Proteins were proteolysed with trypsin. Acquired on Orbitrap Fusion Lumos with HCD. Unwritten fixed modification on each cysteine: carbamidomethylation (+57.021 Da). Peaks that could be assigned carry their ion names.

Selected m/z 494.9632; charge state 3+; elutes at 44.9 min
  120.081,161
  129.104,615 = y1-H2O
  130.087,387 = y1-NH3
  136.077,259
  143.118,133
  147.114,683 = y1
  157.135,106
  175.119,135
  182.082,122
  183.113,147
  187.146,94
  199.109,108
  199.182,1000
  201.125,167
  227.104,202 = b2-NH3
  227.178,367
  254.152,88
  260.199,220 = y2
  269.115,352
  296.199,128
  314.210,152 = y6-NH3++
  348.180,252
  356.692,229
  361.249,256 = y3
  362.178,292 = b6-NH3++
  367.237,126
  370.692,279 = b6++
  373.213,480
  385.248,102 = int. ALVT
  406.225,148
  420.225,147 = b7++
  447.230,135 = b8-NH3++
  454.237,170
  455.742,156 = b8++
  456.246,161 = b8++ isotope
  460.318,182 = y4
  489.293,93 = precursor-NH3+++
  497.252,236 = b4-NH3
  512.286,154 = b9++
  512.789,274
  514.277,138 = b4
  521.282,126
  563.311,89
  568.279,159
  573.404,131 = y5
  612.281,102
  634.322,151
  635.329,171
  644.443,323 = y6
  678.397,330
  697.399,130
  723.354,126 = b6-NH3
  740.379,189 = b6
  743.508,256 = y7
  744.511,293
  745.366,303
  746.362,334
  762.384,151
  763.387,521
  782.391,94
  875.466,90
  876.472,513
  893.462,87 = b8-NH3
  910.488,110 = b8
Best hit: KDRNPEVALVTIK
Probability correct: 0.99
PTMs: none
Formula: C65H115N19O20
Precursor error: +7.5 ppm
Explained intensity: 40%
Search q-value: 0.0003
Observed mass: 1481.868 Da
Stretches of unproven order: K1-N4, P5-E6
Likely interfering peptide: ILQNFPEK (2+), giving b2 227.178, y3 373.213, y5 634.322, y6 762.384, y7 875.466